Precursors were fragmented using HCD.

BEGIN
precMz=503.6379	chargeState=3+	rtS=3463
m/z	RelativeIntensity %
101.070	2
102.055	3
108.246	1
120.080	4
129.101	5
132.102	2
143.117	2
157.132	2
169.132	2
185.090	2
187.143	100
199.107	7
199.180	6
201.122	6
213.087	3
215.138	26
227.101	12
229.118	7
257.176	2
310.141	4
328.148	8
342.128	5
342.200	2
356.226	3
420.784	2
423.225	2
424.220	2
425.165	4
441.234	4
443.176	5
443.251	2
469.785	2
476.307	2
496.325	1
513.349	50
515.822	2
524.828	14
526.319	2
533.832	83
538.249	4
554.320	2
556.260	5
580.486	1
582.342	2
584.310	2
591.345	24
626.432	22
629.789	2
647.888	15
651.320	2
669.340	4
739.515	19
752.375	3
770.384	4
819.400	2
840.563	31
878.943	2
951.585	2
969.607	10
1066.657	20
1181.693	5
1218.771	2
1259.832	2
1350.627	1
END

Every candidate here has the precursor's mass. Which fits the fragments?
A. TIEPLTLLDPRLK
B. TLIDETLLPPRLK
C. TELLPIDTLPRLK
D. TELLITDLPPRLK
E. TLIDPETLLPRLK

Answer: E

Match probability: 0.99
Annotation:
ion	m/z
y4	513.349
y4^2	257.176
y5	626.432
y6	739.515
y7	840.563
y7^2	420.784
y8	969.607
y9	1066.657
y9^2	533.832
y10	1181.693
y10^2	591.345
y11^2	647.888
b2	215.138
b4	443.251
b6	669.340
b7	770.384
y1-H2O	129.101
y4-NH3	496.325
y9-H2O^2	524.828
y10-H2O^2	582.342
b7-H2O	752.375
a2	187.143
int DP-CO	185.090
int PE-CO	199.107
int ID-CO	201.122
int DP	213.087
int PE	227.101
int ID	229.118
int PET-H2O	310.141
int PET	328.148
int DPE	342.128
int LID	342.200
int PETL	441.234
int DPET	443.176
int PETLL	554.320
imm E	102.055